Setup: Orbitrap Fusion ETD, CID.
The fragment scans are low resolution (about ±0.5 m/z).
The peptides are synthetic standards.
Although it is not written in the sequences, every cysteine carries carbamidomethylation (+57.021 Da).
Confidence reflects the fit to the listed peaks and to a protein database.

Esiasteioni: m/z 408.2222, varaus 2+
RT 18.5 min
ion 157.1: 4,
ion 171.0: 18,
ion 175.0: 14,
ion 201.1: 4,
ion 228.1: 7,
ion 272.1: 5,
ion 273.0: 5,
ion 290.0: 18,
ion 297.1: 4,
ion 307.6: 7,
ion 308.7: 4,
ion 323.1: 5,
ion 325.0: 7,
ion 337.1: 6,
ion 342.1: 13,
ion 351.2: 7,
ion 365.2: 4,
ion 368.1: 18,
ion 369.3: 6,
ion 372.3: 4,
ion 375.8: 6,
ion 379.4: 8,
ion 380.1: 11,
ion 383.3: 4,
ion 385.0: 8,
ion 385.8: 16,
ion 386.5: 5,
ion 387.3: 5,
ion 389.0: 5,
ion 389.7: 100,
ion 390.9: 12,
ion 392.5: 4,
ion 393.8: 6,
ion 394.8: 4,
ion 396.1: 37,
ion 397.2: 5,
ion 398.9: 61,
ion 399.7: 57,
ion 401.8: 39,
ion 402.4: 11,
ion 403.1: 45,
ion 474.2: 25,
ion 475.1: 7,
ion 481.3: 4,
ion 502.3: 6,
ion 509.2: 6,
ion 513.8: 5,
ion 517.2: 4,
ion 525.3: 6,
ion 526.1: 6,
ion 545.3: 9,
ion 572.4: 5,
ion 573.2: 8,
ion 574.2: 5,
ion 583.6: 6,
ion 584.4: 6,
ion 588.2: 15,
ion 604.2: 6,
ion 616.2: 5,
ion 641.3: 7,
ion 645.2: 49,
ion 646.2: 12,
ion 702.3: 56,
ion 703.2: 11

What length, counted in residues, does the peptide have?
Number of residues: 8.

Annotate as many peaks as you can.
* 175.0 = y1 +R
* 290.0 = y2 +D
* 403.1 = y3 +L
* 474.2 = y4 +A
* 588.2 = y5 +N
* 645.2 = y6 +G
* 702.3 = y7 +G
* 171.0 = b2 +LG
* 228.1 = b3 +G
* 342.1 = b4 +N
* 641.3 = b7 +ALD
* 272.1 = y2-H2O
* 273.0 = y2-NH3
* 396.1 = b5-NH3
* 509.2 = b6-NH3
* 398.9 = precursor-H2O^2+
* 397.2 = b5-NH3 isotope
* 475.1 = y4 isotope
* 646.2 = y6 isotope
* 703.2 = y7 isotope

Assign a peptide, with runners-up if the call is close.
LGGNALDR
Conf.: 99%